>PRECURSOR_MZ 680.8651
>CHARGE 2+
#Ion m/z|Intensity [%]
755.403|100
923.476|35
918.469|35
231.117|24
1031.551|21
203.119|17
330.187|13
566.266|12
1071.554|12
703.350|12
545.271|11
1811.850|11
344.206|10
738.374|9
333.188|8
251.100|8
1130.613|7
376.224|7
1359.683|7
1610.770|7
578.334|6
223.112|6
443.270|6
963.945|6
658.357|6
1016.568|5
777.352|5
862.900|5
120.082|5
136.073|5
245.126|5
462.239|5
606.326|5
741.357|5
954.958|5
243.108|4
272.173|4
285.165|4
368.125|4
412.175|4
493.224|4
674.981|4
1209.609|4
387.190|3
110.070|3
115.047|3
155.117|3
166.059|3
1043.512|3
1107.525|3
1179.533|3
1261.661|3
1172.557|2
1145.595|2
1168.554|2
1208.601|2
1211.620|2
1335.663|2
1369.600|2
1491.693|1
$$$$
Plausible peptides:
1. VMVLYPLPDTGR (firm, 99%)
Modifications: none
Molecular formula: C62H101N15O17S
Calculated mass: 1359.7221 Da
Precursor error: -4.7 ppm
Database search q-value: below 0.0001
Order taken from the database: P8-D9, T10-R12
Identified fragments:
imm. Y	136.073
a2	203.119
b2	231.117
b3	330.187
y3	333.188
VLY internal	376.224
b4	443.270
y5	545.271
a5	578.334
b5	606.326
y6	658.357
y7-17	738.374
y7	755.403
y8	918.469
y9	1031.551
y10	1130.613
y11	1261.661

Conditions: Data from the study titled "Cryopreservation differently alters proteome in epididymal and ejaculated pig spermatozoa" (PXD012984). Organism: Sus scrofa domesticus. For digestion, trypsin was used. MS instrument: TripleTOF 5600.